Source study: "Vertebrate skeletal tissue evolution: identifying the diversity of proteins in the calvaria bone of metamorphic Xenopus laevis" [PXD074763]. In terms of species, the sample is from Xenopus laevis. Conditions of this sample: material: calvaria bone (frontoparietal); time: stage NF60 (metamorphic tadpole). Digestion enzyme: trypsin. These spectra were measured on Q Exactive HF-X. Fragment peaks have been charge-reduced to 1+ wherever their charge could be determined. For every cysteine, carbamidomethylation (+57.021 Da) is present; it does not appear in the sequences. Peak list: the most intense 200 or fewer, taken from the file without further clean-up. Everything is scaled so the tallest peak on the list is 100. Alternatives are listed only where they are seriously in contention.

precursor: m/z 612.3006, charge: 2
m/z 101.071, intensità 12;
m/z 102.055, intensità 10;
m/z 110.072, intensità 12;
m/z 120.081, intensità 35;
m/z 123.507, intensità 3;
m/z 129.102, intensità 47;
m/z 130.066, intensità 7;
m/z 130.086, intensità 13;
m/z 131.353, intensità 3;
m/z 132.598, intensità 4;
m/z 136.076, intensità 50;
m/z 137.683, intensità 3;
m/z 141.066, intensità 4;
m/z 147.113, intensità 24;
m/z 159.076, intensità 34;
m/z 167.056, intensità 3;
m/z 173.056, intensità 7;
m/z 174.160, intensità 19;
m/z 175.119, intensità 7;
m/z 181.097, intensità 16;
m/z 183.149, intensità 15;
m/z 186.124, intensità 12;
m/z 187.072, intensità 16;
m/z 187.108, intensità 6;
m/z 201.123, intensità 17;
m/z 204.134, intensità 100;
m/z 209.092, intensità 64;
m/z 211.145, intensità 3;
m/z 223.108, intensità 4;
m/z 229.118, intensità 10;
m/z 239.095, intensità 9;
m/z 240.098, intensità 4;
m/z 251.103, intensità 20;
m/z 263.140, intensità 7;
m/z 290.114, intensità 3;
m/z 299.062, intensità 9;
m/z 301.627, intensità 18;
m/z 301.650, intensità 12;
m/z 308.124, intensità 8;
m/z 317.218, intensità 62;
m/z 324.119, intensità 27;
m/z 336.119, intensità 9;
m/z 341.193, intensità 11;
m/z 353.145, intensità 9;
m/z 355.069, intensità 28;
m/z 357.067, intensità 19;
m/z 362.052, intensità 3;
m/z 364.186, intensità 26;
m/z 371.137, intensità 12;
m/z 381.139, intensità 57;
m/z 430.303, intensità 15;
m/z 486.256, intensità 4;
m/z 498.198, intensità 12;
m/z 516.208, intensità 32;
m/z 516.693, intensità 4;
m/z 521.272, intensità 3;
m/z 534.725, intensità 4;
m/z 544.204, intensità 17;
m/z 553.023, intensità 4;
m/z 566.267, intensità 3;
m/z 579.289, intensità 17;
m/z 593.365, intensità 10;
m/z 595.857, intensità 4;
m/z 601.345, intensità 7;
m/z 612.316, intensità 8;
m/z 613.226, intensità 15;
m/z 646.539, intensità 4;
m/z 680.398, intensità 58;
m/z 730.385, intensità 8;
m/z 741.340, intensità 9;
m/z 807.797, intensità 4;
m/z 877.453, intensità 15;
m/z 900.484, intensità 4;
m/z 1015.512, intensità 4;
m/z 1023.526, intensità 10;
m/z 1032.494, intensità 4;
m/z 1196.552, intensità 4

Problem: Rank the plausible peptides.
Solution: (-17.03)-QPDGYSYIIGK [high, 99%]

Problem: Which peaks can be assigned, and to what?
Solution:
  101.071 immonium Q
  129.102 y1-H2O
  130.086 y1-NH3
  136.076 immonium Y
  147.113 y1
  173.056 int. DG
  181.097 a2
  186.124 y2-H2O
  187.108 y2-NH3
  204.134 y2
  209.092 b2
  223.108 int. YS-CO
  251.103 int. YS
  290.114 int. GYS-H2O
  308.124 int. GYS
  317.218 y3
  324.119 b3
  336.119 int. DGY
  353.145 a4
  364.186 int. SYI
  381.139 b4
  430.303 y4
  516.208 a5
  544.204 b5
  593.365 y5
  680.398 y6
  900.484 y8
  1015.512 y9

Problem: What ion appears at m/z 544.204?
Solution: Identity of m/z 544.204: b5 - the first 5 residues (QPDGY), charge 1+.

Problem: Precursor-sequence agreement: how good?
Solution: The mass error is -0.3 ppm, as the calculated m/z is 612.3008.

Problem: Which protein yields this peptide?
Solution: Complement C3 (c3, P23667), residues 274 to 284 (shared; other genes: 2).